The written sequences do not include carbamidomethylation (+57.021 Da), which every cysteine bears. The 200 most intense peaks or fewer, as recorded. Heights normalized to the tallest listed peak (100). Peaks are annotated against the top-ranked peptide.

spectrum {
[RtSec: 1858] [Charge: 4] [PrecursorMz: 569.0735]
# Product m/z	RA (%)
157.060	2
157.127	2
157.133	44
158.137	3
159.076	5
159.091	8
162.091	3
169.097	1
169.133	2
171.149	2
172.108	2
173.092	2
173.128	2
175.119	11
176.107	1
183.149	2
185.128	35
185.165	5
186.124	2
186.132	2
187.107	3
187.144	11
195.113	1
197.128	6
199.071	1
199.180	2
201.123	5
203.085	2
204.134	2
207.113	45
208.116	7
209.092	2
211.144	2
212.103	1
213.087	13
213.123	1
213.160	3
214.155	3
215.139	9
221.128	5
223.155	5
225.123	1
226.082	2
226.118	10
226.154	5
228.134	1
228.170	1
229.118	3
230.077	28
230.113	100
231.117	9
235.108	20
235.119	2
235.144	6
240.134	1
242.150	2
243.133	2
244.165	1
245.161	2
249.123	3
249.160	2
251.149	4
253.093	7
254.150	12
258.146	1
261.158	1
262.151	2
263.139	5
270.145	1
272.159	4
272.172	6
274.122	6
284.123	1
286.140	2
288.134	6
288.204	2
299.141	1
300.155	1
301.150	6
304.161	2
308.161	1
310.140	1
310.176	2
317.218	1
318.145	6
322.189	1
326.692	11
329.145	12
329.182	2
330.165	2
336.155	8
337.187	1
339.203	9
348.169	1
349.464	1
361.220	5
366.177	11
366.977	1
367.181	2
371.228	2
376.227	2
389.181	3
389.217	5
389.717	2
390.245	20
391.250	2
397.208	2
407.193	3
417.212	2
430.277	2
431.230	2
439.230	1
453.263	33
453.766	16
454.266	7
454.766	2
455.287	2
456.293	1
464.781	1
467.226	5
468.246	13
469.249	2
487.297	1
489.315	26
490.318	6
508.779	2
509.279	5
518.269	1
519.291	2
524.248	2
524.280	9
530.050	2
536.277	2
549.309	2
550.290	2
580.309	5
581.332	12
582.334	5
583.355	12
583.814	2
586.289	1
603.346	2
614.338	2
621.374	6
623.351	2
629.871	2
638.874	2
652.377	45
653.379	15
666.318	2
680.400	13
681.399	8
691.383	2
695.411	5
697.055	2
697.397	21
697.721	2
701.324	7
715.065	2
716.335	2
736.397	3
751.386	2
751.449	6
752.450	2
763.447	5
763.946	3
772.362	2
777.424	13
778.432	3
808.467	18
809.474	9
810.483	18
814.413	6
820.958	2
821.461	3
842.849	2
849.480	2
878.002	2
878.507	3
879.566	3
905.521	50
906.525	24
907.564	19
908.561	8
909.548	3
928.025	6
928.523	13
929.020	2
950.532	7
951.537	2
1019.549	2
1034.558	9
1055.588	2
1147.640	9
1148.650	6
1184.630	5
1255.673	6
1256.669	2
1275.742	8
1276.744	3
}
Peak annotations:
y3 390.245
y4 489.315
y4^2 245.161
y5 652.377
y5^2 326.692
y6 751.449
y6^2 376.227
y7 808.467
y8 905.521
y8^2 453.263
y9 1034.558
y10 1147.640
y11 1275.742
y13^2 763.447
y14^2 820.958
y16^2 928.025
y18^3 697.055
b2 185.128
b3 272.159
y9-H2O^2 508.779
b3-H2O 254.150
a2 157.133
a3 244.165
int. EPG 284.123
int. SFT-H2O 318.145
int. TID 330.165
int. SFT 336.155
int. IDH 366.177
int. KLE 371.228
int. LEPG 397.208
int. ASFT 407.193
int. PGVY 417.212
int. TIDH 467.226
a2 iso1 158.137
b2 iso1 186.132
int. IDH iso1 367.181
y3 iso1 391.250
y8^2 iso1 453.766
y8^2 iso2 454.266
y8^2 iso3 454.766
y4 iso1 490.318
y5 iso1 653.379
y6 iso1 752.450
y13^2 iso1 763.946
y7 iso1 809.474
y14^2 iso1 821.461
y8 iso1 906.525
y16^2 iso1 928.523
y16^2 iso2 929.020
y10 iso1 1148.650
y11 iso1 1276.744
Peptide candidates:
  IASFTIDHIKLEPGVYVSRK - 99%
Modifications: none | Formula: C105H169N27O29 | Calculated monoisotopic mass: 2272.2580 Da | Error: +3.0 ppm | Explained intensity: 40% | Protein match: S-ribosylhomocysteine lyase (luxS, C7GD57) | Taxon: Roseburia intestinalis | Observed mass: 2272.265 Da | Residues whose order the peaks leave open: I1-A2, T5-I6, H8-I9, S18-K20

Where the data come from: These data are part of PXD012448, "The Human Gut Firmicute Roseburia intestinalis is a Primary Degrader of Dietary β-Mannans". Sample origin: Roseburia intestinalis L1-82. Sample details: strain: L1-82; genome: PRJNA30005; medium: YCFA with 0.5% acetylated galactoglucomannan; time: mid-exponential phase. Digestion enzyme: trypsin. Instrument and fragmentation method: Q Exactive, HCD.